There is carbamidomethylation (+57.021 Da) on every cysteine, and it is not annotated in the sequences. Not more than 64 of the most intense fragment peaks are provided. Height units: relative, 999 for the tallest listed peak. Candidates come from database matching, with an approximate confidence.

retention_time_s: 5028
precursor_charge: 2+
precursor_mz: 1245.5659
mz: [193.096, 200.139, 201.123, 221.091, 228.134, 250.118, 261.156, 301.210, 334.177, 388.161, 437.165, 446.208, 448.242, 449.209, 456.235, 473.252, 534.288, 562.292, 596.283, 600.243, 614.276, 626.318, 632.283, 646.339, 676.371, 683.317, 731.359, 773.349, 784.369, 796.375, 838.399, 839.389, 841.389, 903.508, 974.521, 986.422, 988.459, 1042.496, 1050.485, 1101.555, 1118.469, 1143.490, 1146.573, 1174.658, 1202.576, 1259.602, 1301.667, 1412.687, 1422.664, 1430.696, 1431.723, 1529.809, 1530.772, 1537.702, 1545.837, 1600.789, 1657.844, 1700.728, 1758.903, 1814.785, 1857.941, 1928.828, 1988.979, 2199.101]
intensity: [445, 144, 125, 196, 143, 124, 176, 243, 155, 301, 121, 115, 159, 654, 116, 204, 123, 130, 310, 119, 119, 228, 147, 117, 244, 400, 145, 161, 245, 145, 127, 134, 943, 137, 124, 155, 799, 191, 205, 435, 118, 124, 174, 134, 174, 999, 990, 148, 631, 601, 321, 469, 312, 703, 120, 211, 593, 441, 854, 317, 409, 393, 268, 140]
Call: GYLDINNYDYGTLFGTSFGMNK, almost certain
Formula: C113H160N26O36S; Calculated mass: 2489.1209 Da; Cleavages seen: 16 of 21; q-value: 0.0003; Protein: Aminopeptidase (pepC, D8DUW6); Organism: Segatella baroniae; Stretches of unproven order: G1-Y2, N7-Y8, F18-M20, N21-K22
Fragment assignments:
261.156 → y2+ +NK
596.283 → y5+ +FGM
683.317 → y6+ +S
784.369 → y7+ +T
841.389 → y8+ +G
988.459 → y9+ +F
1101.555 → y10+ +L
1202.576 → y11+ +T
1259.602 → y12+ +G
1422.664 → y13+ +Y
1537.702 → y14+ +D
1814.785 → y16+ +NY
1928.828 → y17+ +N
221.091 → b2+ +GY
334.177 → b3+ +L
449.209 → b4+ +D
562.292 → b5+ +I
773.349 → b7-NH3+
193.096 → a2+
534.288 → a5+
200.139 → int(IN-CO)
228.134 → int(IN)
437.165 → int(DYGT)
Probably co-isolated: WSNIMVTGAVEPTEANLTEWIK (2+, m/z 1245.12): b3+ 388.161, b5+ 632.283, y5+ 676.371, b6+ 731.359, y11+ 1301.667, y15+ 1657.844

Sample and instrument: This one is from Segatella baroniae B14. Recorded for this sample: strain: B14; material: cells; medium: M2-B. The protein sample was treated with trypsin for digestion. Precursors were fragmented using HCD; instrument: Q Exactive HF.